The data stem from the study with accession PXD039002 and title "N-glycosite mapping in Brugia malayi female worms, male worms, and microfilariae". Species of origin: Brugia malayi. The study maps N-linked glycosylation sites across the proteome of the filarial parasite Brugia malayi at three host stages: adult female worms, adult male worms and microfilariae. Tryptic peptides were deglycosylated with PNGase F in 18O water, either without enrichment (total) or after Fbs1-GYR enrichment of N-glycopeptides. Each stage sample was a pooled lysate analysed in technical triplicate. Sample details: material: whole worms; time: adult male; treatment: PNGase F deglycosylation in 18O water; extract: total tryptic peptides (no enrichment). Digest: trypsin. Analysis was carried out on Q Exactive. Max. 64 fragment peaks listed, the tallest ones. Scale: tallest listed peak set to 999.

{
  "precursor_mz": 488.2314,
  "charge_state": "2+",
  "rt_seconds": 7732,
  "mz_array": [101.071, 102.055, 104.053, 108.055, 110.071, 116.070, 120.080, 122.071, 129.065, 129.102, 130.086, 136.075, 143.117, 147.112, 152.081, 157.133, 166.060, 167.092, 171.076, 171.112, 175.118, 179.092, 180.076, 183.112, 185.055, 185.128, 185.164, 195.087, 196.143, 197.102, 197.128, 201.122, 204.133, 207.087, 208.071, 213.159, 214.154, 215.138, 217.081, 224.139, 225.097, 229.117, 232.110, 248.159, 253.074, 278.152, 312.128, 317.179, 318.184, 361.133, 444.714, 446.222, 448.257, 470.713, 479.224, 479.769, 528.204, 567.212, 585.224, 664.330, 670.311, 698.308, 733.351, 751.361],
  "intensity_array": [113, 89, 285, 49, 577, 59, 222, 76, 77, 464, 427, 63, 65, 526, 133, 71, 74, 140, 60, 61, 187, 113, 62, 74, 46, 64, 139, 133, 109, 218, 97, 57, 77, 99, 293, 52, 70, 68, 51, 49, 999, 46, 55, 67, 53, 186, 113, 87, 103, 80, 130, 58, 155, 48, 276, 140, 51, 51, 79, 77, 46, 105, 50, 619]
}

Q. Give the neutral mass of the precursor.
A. Result 974.448 Da; calc: (m/z − 1.00728) × 2.

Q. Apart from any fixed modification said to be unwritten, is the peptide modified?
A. Negative.

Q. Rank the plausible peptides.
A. SHSTDGLMK
Probability correct: 99%

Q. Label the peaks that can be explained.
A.
mz,ion
225.10,b2
751.36,y7
110.07,immonium H
147.11,y1
129.10,y1-18
130.09,y1-17
104.05,immonium M
479.22,parent-18(2+)
197.10,a2
278.15,y2
448.26,y4
444.71,y8(2+)
312.13,b3
698.31,b7
207.09,b2-18
361.13,int(STDG)
585.22,b6
664.33,y6
143.12,int(GL-28)
171.11,int(GL)
217.08,int(TD)
528.20,b5
567.21,b6-18
733.35,y7-18
670.31,a7

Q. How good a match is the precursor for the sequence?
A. That is an error of -0.9 ppm, since the calculated m/z is 488.2318.

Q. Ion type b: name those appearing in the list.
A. b2, b3, b5, b6 and b7.

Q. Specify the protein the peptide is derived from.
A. Citrate synthase (bma-cts-1, A0A0H5S3C9), residues 505 to 513.